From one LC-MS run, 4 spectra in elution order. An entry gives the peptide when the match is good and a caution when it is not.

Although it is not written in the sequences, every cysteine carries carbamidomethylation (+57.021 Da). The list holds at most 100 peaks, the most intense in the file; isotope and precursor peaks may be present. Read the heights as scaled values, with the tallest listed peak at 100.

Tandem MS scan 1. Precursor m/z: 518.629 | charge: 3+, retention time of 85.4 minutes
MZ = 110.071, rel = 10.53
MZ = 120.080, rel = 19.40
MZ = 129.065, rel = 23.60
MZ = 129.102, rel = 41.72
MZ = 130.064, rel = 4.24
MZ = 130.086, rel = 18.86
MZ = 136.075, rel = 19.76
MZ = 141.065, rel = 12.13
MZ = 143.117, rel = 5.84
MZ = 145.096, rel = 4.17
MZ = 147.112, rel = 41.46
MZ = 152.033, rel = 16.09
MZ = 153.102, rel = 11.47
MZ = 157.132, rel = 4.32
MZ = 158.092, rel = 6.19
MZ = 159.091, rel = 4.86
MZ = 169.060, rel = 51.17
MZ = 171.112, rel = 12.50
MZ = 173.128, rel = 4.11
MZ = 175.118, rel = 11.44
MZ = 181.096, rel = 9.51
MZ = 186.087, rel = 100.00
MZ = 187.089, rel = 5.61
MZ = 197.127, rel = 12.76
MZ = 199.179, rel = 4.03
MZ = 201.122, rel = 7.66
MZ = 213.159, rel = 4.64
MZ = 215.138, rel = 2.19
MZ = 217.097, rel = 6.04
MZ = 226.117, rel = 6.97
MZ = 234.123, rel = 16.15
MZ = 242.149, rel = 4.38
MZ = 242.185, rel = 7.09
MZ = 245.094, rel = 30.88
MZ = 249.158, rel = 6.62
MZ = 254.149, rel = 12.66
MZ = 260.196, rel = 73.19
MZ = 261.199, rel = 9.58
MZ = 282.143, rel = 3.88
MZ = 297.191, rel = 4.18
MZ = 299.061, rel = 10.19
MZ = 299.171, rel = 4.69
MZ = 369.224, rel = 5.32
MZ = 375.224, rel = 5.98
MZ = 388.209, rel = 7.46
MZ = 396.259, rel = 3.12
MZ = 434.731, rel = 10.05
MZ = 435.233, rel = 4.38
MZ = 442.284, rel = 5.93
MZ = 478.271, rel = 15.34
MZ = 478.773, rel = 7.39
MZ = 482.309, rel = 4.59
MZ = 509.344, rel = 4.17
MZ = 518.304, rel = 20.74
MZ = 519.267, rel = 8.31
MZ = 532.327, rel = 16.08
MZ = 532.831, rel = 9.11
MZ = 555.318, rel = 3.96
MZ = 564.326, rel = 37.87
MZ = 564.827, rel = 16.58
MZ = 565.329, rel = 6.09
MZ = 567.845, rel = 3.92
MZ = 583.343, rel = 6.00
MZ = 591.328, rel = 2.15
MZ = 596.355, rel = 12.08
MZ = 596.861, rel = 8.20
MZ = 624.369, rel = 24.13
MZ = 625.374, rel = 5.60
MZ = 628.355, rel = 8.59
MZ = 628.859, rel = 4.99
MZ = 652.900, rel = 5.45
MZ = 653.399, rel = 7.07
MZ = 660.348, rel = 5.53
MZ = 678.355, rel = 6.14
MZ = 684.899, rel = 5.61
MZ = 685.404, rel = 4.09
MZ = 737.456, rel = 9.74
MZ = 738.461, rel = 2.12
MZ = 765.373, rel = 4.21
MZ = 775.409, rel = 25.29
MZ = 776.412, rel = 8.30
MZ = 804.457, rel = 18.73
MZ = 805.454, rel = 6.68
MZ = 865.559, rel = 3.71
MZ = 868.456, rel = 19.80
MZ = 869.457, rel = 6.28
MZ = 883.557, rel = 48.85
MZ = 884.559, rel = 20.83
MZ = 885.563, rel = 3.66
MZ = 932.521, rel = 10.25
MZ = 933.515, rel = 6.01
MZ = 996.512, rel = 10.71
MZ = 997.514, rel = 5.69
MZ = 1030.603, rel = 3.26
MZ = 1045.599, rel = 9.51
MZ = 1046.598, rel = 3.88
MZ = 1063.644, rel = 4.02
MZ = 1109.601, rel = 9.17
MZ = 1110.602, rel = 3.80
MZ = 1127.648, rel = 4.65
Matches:
- GQIGAPM(+15.99)PGK(+14.02)VIDIK (80%)
Observed mass: 1552.865 Da
Matched peaks: 147.112 (y1) | 260.196 (y2) | 375.224 (y3) | 883.557 (y8) | 442.284 (y8^2) | 1030.603 (y9) | 1127.648 (y10) | 564.326 (y10^2) | 628.355 (y12^2) | 684.899 (y13^2) | 186.087 (b2) | 299.171 (b3) | 129.102 (y1-H2O) | 130.086 (y1-NH3) | 242.185 (y2-H2O) | 1063.644 (y10-CH4SO) | 532.327 (y10-CH4SO^2) | 555.318 (y10-H2O^2) | 591.328 (y11-NH3^2) | 596.355 (y12-CH4SO^2) | 652.900 (y13-CH4SO^2) | 169.060 (b2-NH3) | 282.143 (b3-NH3) | 158.092 (a2) | 226.117 (internal GAP) | 242.149 (internal IGA) | 297.191 (internal PGK(+14.02)) | 396.259 (internal PGK(+14.02)V) | 509.344 (internal PGK(+14.02)VI) | 624.369 (internal PGK(+14.02)VID) | 187.089 (b2 M+1) | 261.199 (y2 M+1) | 532.831 (y10-CH4SO^2 M+1) | 564.827 (y10^2 M+1) | 565.329 (y10^2 M+2) | 596.861 (y12-CH4SO^2 M+1) | 625.374 (internal PGK(+14.02)VID M+1) | 628.859 (y12^2 M+1) | 653.399 (y13-CH4SO^2 M+1) | 685.404 (y13^2 M+1) | 884.559 (y8 M+1) | 885.563 (y8 M+2)

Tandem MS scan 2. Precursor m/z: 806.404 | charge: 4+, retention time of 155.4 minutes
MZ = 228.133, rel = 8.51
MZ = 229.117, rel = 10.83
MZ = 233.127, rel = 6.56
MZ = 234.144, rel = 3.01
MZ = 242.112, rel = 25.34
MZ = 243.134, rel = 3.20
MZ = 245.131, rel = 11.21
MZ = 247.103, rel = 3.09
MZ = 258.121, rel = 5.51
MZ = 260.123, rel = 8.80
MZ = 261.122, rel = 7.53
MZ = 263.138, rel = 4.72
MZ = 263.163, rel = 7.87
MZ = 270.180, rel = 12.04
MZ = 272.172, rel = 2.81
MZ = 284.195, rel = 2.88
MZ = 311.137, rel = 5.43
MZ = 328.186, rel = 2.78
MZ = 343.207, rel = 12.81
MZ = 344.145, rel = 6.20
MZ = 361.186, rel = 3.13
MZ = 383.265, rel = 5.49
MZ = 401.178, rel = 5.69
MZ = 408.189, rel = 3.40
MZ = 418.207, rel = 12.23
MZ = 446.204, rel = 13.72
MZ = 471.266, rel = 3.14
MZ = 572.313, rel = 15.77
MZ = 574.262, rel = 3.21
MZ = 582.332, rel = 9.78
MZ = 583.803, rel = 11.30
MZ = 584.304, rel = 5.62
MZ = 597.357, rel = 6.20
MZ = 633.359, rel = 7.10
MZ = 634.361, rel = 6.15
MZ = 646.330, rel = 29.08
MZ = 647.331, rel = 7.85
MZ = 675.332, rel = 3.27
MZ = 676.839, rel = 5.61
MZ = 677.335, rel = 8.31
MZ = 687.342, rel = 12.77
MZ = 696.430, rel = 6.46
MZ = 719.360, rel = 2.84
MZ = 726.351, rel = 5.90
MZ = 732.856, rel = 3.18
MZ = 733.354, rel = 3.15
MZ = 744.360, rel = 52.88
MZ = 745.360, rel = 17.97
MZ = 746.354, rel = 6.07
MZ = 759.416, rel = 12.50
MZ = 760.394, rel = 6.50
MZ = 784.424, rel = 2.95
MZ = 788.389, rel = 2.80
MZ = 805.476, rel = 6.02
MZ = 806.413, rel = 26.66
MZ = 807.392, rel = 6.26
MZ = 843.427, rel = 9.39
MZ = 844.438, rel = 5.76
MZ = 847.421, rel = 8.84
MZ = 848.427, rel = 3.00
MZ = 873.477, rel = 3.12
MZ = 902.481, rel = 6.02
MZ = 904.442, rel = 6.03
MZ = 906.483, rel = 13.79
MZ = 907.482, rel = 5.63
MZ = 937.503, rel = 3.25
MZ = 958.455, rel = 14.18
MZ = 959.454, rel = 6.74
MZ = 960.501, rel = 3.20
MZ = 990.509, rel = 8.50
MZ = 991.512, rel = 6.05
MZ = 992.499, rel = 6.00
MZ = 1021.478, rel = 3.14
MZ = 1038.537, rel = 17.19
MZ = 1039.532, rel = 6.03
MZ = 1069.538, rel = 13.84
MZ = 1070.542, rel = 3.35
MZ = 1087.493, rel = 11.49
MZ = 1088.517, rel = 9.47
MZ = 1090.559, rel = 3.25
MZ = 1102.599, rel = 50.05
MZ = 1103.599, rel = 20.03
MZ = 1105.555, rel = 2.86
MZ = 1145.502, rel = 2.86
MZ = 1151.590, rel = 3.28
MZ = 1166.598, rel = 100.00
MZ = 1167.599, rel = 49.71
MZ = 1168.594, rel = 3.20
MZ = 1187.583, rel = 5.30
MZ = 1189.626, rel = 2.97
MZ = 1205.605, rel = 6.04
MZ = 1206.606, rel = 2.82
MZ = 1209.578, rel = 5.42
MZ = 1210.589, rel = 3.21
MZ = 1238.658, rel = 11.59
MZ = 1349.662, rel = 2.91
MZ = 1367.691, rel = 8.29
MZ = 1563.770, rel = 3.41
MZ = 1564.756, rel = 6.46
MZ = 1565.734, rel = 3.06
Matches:
- VGIIVDVLSDTASNHN(+0.98)GFPVVEDVGDTQPAR (70%)
- VGIIVDVLSDTASN(+0.98)HNGFPVVEDVGDTQPAR (15%)
Observed mass: 3221.587 Da
Matched peaks, taking the likeliest candidate: 343.207 (y3) | 471.266 (y4) | 572.313 (y5) | 687.342 (y6) | 744.360 (y7) | 843.427 (y8) | 958.455 (y9) | 1087.493 (y10) | 270.180 (b3) | 383.265 (b4) | 597.357 (b6) | 696.430 (b7) | 847.421 (b17^2) | 726.351 (y7-H2O) | 1367.691 (b14-NH3) | 242.112 (internal TAS-H2O) | 260.123 (internal TAS) | 284.195 (internal GII) | 328.186 (internal IVD) | 344.145 (internal VED) | 745.360 (y7 M+1) | 959.454 (y9 M+1)

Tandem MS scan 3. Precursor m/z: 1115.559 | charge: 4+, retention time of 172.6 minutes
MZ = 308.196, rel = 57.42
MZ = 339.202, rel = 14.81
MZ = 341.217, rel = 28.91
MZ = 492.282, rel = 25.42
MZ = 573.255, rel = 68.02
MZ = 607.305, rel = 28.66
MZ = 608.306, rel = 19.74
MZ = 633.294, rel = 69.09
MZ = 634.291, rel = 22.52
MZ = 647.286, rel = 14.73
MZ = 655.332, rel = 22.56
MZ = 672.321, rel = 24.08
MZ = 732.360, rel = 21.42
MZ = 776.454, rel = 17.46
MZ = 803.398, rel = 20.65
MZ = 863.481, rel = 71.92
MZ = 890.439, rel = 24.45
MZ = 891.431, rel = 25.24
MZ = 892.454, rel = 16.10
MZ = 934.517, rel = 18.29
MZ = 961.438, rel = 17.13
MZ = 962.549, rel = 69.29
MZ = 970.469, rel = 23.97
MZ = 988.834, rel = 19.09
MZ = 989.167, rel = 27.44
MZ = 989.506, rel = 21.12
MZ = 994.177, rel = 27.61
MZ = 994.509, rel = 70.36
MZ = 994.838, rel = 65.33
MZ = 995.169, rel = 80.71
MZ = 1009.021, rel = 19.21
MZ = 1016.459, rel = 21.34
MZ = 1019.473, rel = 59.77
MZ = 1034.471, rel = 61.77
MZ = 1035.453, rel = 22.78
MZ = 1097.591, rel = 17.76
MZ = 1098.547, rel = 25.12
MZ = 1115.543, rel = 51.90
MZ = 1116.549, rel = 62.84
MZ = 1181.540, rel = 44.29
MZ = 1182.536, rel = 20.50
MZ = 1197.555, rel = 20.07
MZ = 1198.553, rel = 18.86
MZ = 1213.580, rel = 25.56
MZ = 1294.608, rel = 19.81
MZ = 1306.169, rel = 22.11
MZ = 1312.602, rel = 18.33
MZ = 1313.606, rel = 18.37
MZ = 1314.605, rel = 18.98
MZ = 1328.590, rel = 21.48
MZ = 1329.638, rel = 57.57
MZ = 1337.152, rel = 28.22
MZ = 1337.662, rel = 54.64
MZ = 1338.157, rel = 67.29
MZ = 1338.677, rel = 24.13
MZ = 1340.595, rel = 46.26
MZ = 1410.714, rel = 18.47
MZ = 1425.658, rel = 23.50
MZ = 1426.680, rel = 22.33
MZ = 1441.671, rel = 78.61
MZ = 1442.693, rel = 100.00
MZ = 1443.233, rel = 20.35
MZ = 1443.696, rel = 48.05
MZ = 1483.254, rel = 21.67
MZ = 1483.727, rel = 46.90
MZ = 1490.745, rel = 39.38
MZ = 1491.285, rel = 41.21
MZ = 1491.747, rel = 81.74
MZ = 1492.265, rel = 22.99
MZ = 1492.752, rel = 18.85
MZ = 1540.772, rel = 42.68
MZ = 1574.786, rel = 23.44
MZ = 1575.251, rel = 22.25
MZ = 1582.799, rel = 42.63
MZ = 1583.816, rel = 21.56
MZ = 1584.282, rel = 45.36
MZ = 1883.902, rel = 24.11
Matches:
- LWESMSTQAFLPSPPLPSDILTYTELVLDDQGQLVHM(+15.99)NR via the M+1 peak (85%)
Modified residues: oxidation on M37; Theoretical neutral mass: 4457.1923 Da; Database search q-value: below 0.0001; Observed mass: 4458.207 Da (M+1 peak); Order not shown by the fragments: L1-M5, S6-A9, P12-S13, P14-L16, P17-Y23, T24-L26, G32-L34, H36-R39
Matched peaks: 573.255 (y4) | 672.321 (y5) | 970.469 (y8) | 1098.547 (y9) | 1213.580 (y10) | 1328.590 (y11) | 1441.671 (y12) | 1540.772 (y13) | 1883.902 (y16) | 1337.152 (y23^2) | 1490.745 (y26^2) | 994.177 (y26^3) | 1582.799 (y28^2) | 647.286 (b5) | 1034.471 (b9) | 1181.540 (b10) | 1294.608 (b11) | 1016.459 (b9-H2O) | 308.196 (internal PPL) | 341.217 (internal QLV) | 492.282 (internal PSPPL) | 607.305 (internal PPLPSD) | 608.306 (internal PPLPSD M+1) | 994.509 (y26^3 M+1) | 994.838 (y26^3 M+2) | 995.169 (y26^3 M+3) | 1182.536 (b10 M+1) | 1337.662 (y23^2 M+1) | 1338.157 (y23^2 M+2)

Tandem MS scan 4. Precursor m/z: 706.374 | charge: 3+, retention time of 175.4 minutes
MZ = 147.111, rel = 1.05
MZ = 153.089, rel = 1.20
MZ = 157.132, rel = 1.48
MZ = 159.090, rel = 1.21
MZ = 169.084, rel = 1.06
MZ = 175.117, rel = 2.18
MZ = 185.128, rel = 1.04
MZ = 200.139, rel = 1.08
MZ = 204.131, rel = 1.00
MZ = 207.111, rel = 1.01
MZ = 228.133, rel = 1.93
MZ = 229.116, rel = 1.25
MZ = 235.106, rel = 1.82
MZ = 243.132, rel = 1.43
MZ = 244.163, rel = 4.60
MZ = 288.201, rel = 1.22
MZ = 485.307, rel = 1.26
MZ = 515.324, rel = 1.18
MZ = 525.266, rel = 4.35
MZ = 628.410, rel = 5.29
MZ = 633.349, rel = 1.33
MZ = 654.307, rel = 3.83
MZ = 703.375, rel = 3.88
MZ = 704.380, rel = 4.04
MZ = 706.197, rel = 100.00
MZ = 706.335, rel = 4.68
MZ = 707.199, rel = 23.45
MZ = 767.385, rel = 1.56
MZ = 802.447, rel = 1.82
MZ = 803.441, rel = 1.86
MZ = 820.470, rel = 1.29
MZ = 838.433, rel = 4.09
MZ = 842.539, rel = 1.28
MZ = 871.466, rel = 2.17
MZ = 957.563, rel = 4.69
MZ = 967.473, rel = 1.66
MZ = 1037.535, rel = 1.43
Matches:
- IPTVFLMSFLEALETGYGK via the M+1 peak (90%)
Modified residues: none; Theoretical neutral mass: 2115.0962 Da; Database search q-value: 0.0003; Observed mass: 2116.100 Da (M+1 peak); Order not shown by the fragments: I1-M7, S8-L10, T15-Y17
Matched peaks: 147.111 (y1) | 204.131 (y2) | 525.266 (y5) | 654.307 (y6) | 767.385 (y7) | 838.433 (y8) | 967.473 (y9) | 802.447 (b7) | 871.466 (b8-H2O)

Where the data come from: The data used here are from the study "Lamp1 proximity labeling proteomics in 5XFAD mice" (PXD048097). Organism of origin: Mus musculus. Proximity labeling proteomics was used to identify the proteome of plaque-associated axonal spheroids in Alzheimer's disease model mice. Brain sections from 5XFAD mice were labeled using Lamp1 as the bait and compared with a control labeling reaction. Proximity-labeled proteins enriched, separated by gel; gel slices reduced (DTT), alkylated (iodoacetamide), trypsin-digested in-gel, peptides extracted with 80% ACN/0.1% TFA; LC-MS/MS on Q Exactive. Experimental condition: treatment: proximity labeling with Lamp1 bait. Peptides were generated by digestion with trypsin. Data were collected with HCD fragmentation on Q Exactive.